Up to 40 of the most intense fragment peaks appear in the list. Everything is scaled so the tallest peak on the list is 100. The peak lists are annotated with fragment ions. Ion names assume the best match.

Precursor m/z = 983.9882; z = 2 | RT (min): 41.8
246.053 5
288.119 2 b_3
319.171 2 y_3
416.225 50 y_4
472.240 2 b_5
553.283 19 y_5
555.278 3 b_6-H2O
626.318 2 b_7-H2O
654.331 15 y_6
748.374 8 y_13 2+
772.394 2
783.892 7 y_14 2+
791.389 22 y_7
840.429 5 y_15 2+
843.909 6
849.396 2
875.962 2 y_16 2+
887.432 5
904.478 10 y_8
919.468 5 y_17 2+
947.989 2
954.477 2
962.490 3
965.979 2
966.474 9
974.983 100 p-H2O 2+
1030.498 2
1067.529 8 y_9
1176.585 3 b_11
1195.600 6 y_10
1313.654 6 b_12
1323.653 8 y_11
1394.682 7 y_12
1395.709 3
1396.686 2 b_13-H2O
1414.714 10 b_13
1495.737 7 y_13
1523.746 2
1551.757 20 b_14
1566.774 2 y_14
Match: ESALATAQQYLHTHPSGR
Estimated confidence: 99%
Mods: none
Molecular formula: C84H131N27O28
Calculated mass: 1965.9657 Da
Bonds covered: 15 of 17
Neutral mass: 1965.962 Da
Residues the ladder does not order: S16-R18

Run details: Species of origin: Homo sapiens. Proteolysis was carried out with trypsin. The fragments were produced by HCD.